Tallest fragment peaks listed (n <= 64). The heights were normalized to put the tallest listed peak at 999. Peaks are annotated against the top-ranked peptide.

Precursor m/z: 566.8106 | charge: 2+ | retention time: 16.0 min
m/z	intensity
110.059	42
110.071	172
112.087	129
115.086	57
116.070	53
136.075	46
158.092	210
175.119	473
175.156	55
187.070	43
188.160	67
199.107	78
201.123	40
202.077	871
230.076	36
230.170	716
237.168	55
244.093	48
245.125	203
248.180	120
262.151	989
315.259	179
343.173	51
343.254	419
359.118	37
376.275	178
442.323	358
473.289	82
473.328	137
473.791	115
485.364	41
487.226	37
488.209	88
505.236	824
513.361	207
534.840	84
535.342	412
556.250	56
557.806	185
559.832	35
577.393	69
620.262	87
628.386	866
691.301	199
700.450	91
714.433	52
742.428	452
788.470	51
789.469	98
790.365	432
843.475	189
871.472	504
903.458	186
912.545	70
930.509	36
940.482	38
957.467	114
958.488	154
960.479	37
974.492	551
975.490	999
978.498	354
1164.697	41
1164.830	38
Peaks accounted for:
m/z 175.119: y1
m/z 262.151: y2
m/z 505.236: y4
m/z 620.262: y5
m/z 691.301: y6
m/z 790.365: y7
m/z 343.254: b1
m/z 442.323: b2
m/z 513.361: b3
m/z 628.386: b4
m/z 742.428: b5
m/z 871.472: b6
m/z 158.092: y1-NH3
m/z 245.125: y2-NH3
m/z 487.226: y4-H2O
m/z 488.209: y4-NH3
m/z 315.259: a1
m/z 485.364: a3
m/z 714.433: a5
m/z 843.475: a6
m/z 557.806: precursor-H2O++
m/z 187.070: internal AD
m/z 230.076: internal DN
m/z 244.093: internal NE
m/z 359.118: internal DNE
m/z 112.087: R-NH3 immonium
m/z 230.170: intact tag
Rank 1: (tmt)-LVADNESR 99%
Mods: a TMT 6/10/11-plex tag on the N-terminus
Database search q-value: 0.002
Stretches of unproven order: none

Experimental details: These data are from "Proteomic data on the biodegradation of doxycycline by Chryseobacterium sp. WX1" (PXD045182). The sample was sourced from Chryseobacterium sp. P567. Experimental condition: strain: WX1; material: cells; time: 24 h; medium: doxycycline degradation medium. For digestion, trypsin was used. Fragmentation by HCD; spectra measured on Orbitrap Exploris 480.